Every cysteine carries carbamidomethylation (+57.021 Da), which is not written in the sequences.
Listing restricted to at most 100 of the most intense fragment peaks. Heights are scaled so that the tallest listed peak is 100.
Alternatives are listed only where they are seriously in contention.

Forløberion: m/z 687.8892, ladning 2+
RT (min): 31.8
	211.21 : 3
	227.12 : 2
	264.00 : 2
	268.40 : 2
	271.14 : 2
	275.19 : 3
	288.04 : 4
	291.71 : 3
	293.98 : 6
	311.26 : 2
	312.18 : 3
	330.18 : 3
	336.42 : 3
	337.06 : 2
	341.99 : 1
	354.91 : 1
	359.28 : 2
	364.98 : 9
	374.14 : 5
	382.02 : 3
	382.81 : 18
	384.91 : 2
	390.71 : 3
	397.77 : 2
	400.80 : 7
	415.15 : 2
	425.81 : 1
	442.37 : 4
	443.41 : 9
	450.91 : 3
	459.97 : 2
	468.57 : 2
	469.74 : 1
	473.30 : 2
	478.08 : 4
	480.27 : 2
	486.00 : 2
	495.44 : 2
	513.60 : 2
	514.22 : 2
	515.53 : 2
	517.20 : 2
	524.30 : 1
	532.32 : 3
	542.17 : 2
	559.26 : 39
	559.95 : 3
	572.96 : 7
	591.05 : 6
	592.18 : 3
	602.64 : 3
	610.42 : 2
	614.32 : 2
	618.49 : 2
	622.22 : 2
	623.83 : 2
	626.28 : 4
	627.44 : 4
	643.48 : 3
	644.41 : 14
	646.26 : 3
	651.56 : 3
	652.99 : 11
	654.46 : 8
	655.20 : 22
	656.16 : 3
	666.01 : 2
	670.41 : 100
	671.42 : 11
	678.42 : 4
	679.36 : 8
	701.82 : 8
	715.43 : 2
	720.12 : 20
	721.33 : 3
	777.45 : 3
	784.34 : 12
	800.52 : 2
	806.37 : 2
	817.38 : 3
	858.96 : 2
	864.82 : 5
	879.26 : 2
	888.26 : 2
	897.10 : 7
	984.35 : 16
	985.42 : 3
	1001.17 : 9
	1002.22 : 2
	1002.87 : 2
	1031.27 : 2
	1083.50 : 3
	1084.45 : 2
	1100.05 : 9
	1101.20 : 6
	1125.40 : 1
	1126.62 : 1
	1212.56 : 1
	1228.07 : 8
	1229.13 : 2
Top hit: GAYVSLEPALVQK
Confidence: high
Modifications: none
Calculated monoisotopic mass: 1373.7555 Da
Explained intensity: 22%
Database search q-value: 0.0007
Source protein: YlxR domain-containing protein (C8U37_1095, A0A2T5IKA5)
Location: 46-58
Neutral mass: 1373.764 Da
Explained peaks:
655.20 y6
720.12 b7
984.35 y9
784.34 y7
1001.17 b10
572.96 b6-H2O
591.05 b6
374.14 y3
478.08 b5
985.42 y9 iso1
817.38 b8
1083.50 y10
592.18 b6 iso1
656.16 y6 iso1
1002.22 b10 iso1
879.26 y8-H2O
1084.45 y10 iso1

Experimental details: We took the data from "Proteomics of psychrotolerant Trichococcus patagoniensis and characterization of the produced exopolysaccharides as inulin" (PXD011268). Organism(s): Trichococcus patagoniensis. For digestion, trypsin was used. Setup: LTQ Orbitrap, CID. Fragment tolerance: 0.5 m/z.